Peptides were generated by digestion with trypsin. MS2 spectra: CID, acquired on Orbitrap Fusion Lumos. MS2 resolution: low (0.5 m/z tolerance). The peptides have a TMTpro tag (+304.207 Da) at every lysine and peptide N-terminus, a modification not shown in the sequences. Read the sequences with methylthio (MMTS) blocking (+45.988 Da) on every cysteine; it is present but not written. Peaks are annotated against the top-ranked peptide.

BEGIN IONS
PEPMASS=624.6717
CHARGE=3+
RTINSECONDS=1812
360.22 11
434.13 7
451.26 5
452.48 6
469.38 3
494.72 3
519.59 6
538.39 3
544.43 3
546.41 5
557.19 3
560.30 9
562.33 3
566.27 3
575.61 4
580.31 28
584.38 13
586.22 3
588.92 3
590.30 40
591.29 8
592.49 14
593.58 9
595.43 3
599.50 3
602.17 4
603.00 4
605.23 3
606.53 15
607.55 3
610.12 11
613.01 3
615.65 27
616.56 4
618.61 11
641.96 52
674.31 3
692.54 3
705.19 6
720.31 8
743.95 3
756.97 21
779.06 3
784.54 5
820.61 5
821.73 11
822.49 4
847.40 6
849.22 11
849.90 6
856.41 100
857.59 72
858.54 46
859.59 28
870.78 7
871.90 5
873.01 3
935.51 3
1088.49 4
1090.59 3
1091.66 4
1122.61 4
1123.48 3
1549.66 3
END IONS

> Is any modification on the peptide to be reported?
None.

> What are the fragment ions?
360.22 (y3 +QGR) | 590.30 (y5 +TE) | 705.19 (y6 +D) | 935.51 (y8 +TE) | 469.38 (b3^2+ +EKA) | 584.38 (b5^2+ +TE) | 641.96 (b6^2+ +D) | 692.54 (b7^2+ +T) | 756.97 (b8^2+ +E) | 849.22 (b10^2+ +QG) | 618.61 (parent-H2O^3+) | 591.29 (y5 M+1)

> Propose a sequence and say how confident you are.
EKATEDTEQGR [99%]

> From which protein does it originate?
Protein AHNAK2 (AHNAK2, Q8IVF2), residues 603 to 613.

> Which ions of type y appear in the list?
y3, y5, y6 and y8.

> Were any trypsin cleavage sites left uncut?
Total missed: 1 (after K2).

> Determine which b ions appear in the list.
b3, b5, b6, b7, b8 and b10.